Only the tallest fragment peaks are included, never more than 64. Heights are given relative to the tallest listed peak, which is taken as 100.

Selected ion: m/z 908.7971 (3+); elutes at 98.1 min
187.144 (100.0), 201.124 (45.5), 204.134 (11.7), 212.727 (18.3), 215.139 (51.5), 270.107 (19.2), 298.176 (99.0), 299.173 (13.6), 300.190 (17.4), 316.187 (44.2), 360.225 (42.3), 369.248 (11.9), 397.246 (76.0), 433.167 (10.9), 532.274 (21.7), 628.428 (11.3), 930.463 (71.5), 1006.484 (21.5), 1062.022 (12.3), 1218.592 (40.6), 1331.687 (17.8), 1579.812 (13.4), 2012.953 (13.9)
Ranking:
#1 TLTVVAQPGDYFTLC[Carbamidomethyl]KPGMIGDGVGK: 90%
Modifications: carbamidomethylation on C15; Formula: C121H194N30O37S2; Calculated monoisotopic mass: 2723.3663 Da; Precursor error: +1.2 ppm; Cleavages seen: 10 of 25; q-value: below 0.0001
Fragment matches:
187.144  a2+
298.176  b3-H2O+
397.246  b4-H2O+
930.463  y10+
215.139  b2+
201.124  int TV
316.187  b3+
360.225  y4+
1218.592  y12+
532.274  y6+
1006.484  y19++
270.107  int PGD
1331.687  y13+
300.190  int TVV
299.173  int VAQ
1579.812  y15+
204.134  y2+

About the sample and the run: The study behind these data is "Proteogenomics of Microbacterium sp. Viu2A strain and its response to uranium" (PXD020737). Taxon: Microbacterium sp. Sample details: strain: Viu2A. The sample was digested using trypsin. Spectrometer: Q Exactive HF.